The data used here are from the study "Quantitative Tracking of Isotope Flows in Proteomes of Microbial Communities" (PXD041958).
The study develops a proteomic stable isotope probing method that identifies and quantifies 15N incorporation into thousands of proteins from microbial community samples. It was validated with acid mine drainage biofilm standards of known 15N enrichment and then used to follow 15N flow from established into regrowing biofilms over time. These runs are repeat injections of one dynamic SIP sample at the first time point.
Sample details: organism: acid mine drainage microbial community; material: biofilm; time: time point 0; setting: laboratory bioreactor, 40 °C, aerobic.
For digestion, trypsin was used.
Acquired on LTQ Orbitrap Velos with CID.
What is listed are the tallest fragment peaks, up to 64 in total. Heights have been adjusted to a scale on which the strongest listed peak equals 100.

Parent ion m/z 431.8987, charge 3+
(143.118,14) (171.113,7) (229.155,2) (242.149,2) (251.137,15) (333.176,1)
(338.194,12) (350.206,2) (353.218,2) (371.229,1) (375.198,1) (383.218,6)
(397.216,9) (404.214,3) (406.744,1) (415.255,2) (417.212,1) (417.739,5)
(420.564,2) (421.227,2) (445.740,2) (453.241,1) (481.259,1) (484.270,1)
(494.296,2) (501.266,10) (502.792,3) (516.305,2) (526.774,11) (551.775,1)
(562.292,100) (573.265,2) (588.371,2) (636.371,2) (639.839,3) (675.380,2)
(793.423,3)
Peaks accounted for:
143.118	a2
171.113	b2
242.149	b3
251.137	y5++
333.176	y3
375.198	y10+++
397.216	b7++
404.214	y4
445.740	b8++
453.241	y8++
481.259	b9++
501.266	y5
526.774	y9++
562.292	y10++
793.423	b7
Putative IDs:
1. GLAFKEFPAGEK (confidence 99%)
Modifications: none
Precursor neutral mass: 1292.674 Da